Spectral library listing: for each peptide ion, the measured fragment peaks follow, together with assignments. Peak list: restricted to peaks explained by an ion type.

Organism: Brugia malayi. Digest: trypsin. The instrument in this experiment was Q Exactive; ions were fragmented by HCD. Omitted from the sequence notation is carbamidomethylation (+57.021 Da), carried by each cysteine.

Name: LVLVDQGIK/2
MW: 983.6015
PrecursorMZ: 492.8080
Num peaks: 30
101.071 3 imm(Q)
129.102 11 y1-H2O
130.086 9 y1-NH3
143.117 5 internal GI-CO
147.112 14 y1
171.112 2 internal GI
185.164 100 a2
186.087 4 internal QG
187.107 1 internal VD-CO
213.159 38 b2
215.102 2 internal VD
244.092 12 internal DQ
260.196 3 y2
299.170 4 internal QGI
301.113 17 internal DQG
317.217 9 y3
326.242 3 b3
328.186 3 internal LVD
343.159 2 internal VDQ
386.730 2 y7^2
400.182 4 internal VDQG
414.197 4 internal DQGI
427.265 4 y4-H2O
428.248 10 y4-NH3
445.275 11 y4
543.273 2 y5-NH3
560.302 18 y5
659.369 22 y6
772.453 68 y7
871.522 5 y8
Chance of being right: 0.99

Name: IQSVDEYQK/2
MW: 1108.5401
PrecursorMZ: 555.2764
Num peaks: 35
101.071 17 imm(Q)
102.055 7 imm(E)
129.102 40 y1-H2O
130.086 19 y1-NH3
136.075 55 imm(Y)
147.112 21 y1
159.112 30 internal SV-CO
169.097 11 internal SV-H2O
187.107 17 internal SV
198.087 10 internal QS-H2O
215.102 7 internal VD
216.097 6 internal QS
217.081 11 internal DE-CO
225.123 27 b2-NH3
242.149 42 b2
245.076 35 internal DE
257.160 20 y2-H2O
258.144 32 y2-NH3
275.102 9 internal EY-H2O
275.170 14 y2
292.128 18 internal YQ
293.112 6 internal EY
302.134 16 internal SVD
311.170 6 b3-H2O
344.143 7 internal VDE
408.138 9 internal DEY
431.176 7 internal SVDE
438.234 20 y3
489.728 13 y8-H2O^2
498.733 5 y8^2
567.276 16 y4
682.303 16 y5
781.370 13 y6
868.402 100 y7
979.435 14 y8-NH3
Chance of being right: 0.99

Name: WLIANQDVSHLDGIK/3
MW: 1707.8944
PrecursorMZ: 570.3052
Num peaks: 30
101.071 7 imm(Q)
110.071 43 imm(H)
129.102 23 y1-H2O
130.086 27 y1-NH3
147.112 42 y1
159.091 100 imm(W)
186.088 4 internal AN
225.098 23 internal SH
243.108 6 internal NQ
244.092 5 internal QD
272.174 91 a2
286.139 5 internal LDG
300.169 34 b2
317.217 17 y3
320.170 4 internal SHL-H2O
338.180 6 internal SHL
358.135 5 internal NQD
366.175 5 internal HLD
432.243 11 y4
556.290 4 y10^2
564.627 21 precursor-NH3^3
613.309 14 y11^2
640.312 4 y12-NH3^2
648.829 29 y12^2
682.386 7 y6
705.370 72 y13^2
761.912 15 y14^2
769.414 17 y7
983.511 7 y9
1094.538 4 y10-NH3
Chance of being right: 0.99

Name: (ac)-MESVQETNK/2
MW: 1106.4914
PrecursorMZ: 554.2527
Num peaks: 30
101.071 8 imm(Q)
102.055 62 imm(E)
104.053 87 imm(M)
129.102 83 y1-H2O
130.086 6 y1-NH3
146.063 100 a1
147.112 23 y1
174.058 90 b1
199.071 38 internal ES-H2O
216.098 5 internal TN
217.082 5 internal ES
228.133 9 internal VQ
240.098 18 internal QE-H2O
244.129 7 y2-NH3
258.108 27 internal QE
261.155 29 y2
303.101 30 b2
315.166 9 internal SVQ
362.202 37 y3
372.122 48 b3-H2O
390.132 9 b3
471.190 27 b4-H2O
473.234 19 y4-H2O
491.244 30 y4
601.293 9 y5-H2O
602.275 32 y5-NH3
619.304 54 y5
718.375 29 y6
805.403 61 y7
934.442 39 y8
Chance of being right: 0.99

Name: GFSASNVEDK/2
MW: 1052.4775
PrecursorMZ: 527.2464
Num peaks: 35
102.055 2 imm(E)
120.081 100 imm(F)
129.102 13 y1-H2O
130.086 8 y1-NH3
131.081 11 internal SA-CO
147.112 9 y1
159.076 9 internal SA
177.102 72 a2
184.071 2 internal SN-H2O
186.123 3 internal NV-CO
202.082 12 internal SN
205.097 15 b2
214.117 1 internal NV
228.097 2 internal SAS-H2O
244.128 2 y2-H2O
245.112 1 y2-NH3
246.108 1 internal SAS
262.139 14 y2
273.119 2 internal ASN
274.118 10 b3-H2O
292.128 5 b3
301.149 3 internal SNV
344.143 1 internal VED
345.155 3 b4-H2O
360.150 2 internal SASN
373.170 11 y3-H2O
391.181 7 y3
416.195 8 y8-H2O^2
490.250 5 y4
518.239 6 precursor-H2O^2
604.291 5 y5
691.323 18 y6
762.360 10 y7
831.382 2 y8-H2O
849.391 33 y8
Chance of being right: 0.99